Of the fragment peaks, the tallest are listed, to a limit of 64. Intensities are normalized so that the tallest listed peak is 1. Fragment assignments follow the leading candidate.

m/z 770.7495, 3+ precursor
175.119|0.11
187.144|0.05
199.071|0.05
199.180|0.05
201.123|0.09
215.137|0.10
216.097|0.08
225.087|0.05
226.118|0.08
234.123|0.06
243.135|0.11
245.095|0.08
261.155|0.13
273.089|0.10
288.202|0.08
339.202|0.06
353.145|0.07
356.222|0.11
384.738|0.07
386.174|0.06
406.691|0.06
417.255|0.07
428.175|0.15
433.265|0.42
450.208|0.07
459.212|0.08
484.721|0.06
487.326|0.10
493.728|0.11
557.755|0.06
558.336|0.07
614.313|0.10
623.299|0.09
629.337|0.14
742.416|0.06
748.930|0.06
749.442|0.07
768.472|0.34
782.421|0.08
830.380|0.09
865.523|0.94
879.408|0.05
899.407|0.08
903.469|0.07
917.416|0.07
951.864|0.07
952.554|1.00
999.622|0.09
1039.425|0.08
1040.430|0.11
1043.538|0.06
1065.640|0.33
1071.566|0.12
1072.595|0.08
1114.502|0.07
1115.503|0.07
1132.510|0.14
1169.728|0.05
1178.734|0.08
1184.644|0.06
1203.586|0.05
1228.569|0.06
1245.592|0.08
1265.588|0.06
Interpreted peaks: y1+ +R (175.12), y2+ +I (288.20), y5+ +AQA (558.34), y7+ +PL (768.47), y7++ (384.74), y8+ +P (865.52), y8++ (433.27), y9+ +S (952.55), y10+ +I (1065.64), y11+ +L (1178.73), b5+ (614.31), b7+ +SE (830.38), b8+ +S (917.42), b8++ (459.21), b10+ +SQ (1132.51), b11+ +L (1245.59), b11++ (623.30), b2-NH3+ (226.12), b3-NH3+ (339.20), b7-H2O++ (406.69), b8-H2O+ (899.41), b8-H2O++ (450.21), b9-H2O++ (493.73), b10-H2O+ (1114.50), b10-H2O++ (557.76), b11-NH3+ (1228.57), b17-H2O++ (903.47), int(IS) (201.12), int(LE-CO) (215.14), int(SQ) (216.10), int(LE) (243.14), b10-H2O+ isotope (1115.50)
Peptide candidates:
- (+43.01)-KALEESESSQLISPPLAQAIR [0.99]
Mods: carbamylation on the N-terminus | Intensity explained: 68%

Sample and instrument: Species of origin: Homo sapiens. The sample: strain: LoVo. Peptides were generated by digestion with trypsin. Fragmentation method: HCD.